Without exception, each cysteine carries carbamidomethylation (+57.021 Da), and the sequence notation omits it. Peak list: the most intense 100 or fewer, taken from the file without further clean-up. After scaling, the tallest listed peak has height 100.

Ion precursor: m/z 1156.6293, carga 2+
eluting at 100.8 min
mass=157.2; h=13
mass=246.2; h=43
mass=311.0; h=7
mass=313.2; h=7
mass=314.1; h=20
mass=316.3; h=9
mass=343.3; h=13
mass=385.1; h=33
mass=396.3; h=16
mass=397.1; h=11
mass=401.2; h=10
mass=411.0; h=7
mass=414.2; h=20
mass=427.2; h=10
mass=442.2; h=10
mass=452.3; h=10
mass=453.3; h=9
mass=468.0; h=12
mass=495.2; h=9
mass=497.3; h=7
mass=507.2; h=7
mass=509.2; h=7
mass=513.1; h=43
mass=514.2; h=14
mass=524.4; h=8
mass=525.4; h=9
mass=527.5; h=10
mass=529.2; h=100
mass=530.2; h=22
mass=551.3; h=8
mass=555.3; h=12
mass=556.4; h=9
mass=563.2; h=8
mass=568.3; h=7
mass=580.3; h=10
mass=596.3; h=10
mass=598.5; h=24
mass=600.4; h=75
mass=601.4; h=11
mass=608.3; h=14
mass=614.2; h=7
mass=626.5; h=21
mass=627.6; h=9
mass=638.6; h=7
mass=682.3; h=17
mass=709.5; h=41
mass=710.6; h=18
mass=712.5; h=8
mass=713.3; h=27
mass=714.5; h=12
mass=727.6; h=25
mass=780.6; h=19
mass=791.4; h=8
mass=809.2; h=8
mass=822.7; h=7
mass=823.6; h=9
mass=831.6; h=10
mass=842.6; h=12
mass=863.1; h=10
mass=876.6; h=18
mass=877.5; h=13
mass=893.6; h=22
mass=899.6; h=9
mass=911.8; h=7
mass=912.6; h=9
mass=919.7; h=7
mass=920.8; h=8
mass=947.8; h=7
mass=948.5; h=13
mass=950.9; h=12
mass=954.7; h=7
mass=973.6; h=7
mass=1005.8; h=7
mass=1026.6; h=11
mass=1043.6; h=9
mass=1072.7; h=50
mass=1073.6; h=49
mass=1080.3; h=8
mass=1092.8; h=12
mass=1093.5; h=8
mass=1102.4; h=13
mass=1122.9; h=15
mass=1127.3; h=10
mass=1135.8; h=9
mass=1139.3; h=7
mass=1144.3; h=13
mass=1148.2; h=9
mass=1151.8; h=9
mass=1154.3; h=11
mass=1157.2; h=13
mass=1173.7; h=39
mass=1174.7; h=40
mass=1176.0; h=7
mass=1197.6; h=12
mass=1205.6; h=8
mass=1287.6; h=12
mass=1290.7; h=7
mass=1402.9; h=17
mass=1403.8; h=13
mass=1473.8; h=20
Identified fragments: 246.2 y2, 529.2 y5, 600.4 y6, 713.3 y7, 876.6 y8, 1072.7 y10, 1173.7 y11, 314.1 b3, 385.1 b4, 513.1 b6, 626.5 b7, 727.6 b8, 911.8 b10, 1026.6 b11, 343.3 y3-H2O, 414.2 y4-H2O, 495.2 b6-H2O, 608.3 b7-H2O, 709.5 b8-H2O, 822.7 b9-H2O, 893.6 b10-H2O, 598.5 a7, 157.2 a2 or y1-H2O, 514.2 b6 M+1, 530.2 y5 M+1, 601.4 y6 M+1, 627.6 b7 M+1, 710.6 b8-H2O M+1, 714.5 y7 M+1
Match: AIEAAGLTLADITPVYLAPADAR
ID confidence: almost certain, 99%
PTMs: none; Error: +0.7 ppm; Share of listed intensity explained: 50%; Bonds covered: 14 of 22; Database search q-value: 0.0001; Order not shown by the fragments: A1-E3, A5-G6, L9-A10, P14-V15, P19-D21, A22-R23

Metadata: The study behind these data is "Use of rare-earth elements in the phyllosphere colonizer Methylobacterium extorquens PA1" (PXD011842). The sample was taken from Methylorubrum extorquens PA1. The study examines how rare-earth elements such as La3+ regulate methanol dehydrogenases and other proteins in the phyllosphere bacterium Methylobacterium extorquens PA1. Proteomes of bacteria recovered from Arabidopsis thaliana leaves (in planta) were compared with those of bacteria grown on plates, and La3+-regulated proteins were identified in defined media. Sample conditions: strain: PA1; material: bacterial cells; setting: in planta (Arabidopsis thaliana phyllosphere). Proteins were proteolysed with trypsin. Note that the data were acquired on Orbitrap Fusion with HCD fragmentation. Fragment masses are of low resolution, good to about 0.5 m/z.